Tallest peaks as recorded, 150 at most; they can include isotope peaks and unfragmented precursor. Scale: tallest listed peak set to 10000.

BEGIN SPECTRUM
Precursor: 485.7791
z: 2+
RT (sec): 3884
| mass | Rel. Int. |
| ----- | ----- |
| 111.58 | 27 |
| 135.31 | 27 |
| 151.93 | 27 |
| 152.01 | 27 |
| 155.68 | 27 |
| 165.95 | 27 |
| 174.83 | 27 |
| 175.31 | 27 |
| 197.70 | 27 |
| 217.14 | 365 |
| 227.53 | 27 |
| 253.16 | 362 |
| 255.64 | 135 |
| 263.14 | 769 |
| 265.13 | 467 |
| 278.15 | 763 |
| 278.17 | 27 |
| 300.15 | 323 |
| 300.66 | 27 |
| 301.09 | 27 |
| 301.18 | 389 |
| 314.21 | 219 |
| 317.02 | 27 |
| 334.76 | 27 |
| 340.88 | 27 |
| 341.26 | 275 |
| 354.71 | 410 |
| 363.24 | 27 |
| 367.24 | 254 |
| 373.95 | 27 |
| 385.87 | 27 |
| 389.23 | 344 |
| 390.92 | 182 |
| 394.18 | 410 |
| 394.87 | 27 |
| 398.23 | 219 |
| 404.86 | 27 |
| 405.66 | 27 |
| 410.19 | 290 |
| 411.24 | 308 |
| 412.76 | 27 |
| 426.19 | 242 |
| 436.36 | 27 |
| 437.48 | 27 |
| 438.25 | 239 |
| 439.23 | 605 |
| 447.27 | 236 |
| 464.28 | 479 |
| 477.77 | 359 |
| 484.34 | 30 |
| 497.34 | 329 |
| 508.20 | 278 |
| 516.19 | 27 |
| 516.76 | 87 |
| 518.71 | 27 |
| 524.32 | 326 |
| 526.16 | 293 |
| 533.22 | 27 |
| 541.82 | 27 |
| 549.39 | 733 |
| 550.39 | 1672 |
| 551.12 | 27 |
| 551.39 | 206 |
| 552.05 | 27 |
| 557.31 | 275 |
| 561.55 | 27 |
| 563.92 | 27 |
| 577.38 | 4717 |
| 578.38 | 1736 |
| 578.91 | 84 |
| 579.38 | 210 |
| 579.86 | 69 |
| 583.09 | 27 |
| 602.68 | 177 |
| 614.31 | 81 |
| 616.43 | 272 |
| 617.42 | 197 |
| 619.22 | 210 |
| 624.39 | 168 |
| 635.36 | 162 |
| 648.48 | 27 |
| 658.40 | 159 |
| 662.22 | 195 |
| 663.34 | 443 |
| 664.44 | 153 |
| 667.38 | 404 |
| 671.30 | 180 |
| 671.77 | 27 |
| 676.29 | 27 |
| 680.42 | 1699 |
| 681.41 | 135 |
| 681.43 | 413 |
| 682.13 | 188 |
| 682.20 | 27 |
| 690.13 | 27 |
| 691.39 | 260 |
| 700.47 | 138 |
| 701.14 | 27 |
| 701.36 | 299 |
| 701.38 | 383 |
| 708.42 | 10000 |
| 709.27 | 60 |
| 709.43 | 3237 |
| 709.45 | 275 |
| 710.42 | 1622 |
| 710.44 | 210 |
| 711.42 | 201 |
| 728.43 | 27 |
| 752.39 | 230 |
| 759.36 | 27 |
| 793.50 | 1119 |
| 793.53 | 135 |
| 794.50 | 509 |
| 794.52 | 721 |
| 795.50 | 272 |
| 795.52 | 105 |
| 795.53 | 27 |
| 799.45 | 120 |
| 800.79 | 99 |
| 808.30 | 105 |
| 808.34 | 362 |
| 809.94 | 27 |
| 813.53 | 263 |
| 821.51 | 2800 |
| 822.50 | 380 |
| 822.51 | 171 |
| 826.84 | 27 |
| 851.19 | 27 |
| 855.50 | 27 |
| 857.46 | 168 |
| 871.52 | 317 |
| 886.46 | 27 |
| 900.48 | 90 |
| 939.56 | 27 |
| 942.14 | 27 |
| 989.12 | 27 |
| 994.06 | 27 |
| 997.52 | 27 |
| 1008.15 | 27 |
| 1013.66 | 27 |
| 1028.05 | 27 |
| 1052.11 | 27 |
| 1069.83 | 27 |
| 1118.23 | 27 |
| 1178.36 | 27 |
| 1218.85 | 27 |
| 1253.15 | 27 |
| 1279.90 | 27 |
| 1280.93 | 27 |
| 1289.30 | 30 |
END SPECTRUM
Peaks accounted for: y2 +IM at 263.14, y3 +M at 394.18, y6 +PPI at 701.38, y7 +R at 857.46, b3 +LRP at 367.24, b5 +PI at 577.38, b6 +M at 708.42, b6^2 at 354.71, b7 +I at 821.51, b2-NH3 at 253.16, b4-NH3 at 447.27, b6-NH3 at 691.39, a6 at 680.42, a7 at 793.50, int. PPIM at 439.23, b5 13C at 578.38, b5 13C2 at 579.38, a6 13C at 681.43, b6 13C at 709.43, a7 13C at 794.50, a7 13C2 at 795.50, b7 13C at 822.51
Leading candidate: LRPPIMIM (confidence 0.98)
Modified residues: none; Elemental formula: C44H79N11O9S2; Theoretical neutral mass: 969.5504 Da; Error: -6.9 ppm; Matched intensity: 60%; Bond coverage: 6 of 7; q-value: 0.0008; Protein's organism: Homo sapiens; Peptide ends: one end was not made by the enzyme

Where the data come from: Organism: Homo sapiens. Sample conditions: material: esophagogastric junction tissue. Protease: trypsin. For these measurements the instrument was autoflex.